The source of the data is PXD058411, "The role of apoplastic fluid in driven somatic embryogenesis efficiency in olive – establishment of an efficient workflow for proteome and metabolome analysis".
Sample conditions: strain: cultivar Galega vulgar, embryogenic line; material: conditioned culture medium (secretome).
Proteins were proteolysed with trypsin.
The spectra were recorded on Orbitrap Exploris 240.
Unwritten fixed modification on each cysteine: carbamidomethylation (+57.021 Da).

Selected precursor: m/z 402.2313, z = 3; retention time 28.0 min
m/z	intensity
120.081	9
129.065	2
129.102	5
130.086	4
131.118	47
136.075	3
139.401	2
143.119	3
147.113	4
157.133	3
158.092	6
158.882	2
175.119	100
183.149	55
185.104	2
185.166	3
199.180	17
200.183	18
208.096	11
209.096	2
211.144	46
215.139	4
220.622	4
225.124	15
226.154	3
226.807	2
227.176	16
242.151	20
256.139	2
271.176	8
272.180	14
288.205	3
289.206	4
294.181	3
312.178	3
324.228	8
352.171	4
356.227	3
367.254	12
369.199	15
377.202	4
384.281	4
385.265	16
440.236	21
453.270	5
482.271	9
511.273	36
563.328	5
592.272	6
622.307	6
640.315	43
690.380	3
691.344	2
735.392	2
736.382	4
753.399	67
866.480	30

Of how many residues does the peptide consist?
11 residues.

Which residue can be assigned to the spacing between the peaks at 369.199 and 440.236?
The gap comes to 71.037. The residue that fits is alanine (A), residue mass 71.037.

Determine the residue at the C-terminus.
Arginine, written R.

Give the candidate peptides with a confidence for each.
LQPLLEAAGHR (prob. 0.99)

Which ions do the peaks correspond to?
y1 at 175.119, y2 at 312.178, y3 at 369.199, y3 2+ at 185.104, y4 at 440.236, y4 2+ at 220.622, y5 at 511.273, y5 2+ at 256.139, y6 at 640.315, y7 at 753.399, y7 2+ at 377.202, y8 at 866.480, y9 2+ at 482.271, b2 at 242.151, y1-NH3 at 158.092, y3-NH3 at 352.171, y6-H2O at 622.307, y7-H2O at 735.392, y7-NH3 at 736.382, b2-NH3 at 225.124, int. AG at 129.065, int. PL-CO at 183.149, int. LL-CO at 199.180, int. PL at 211.144, int. LL at 227.176, int. PLL at 324.228, int. PLLE at 453.270

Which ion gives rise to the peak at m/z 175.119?
m/z 175.119 is assigned as y1, that is, the last residue (R), charge 1+.

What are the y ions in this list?
y1, y2, y3, y4, y5, y6, y7, y8 and y9.

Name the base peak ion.
The peak at m/z 175.119 is y1: the last residue (R), charge 1+.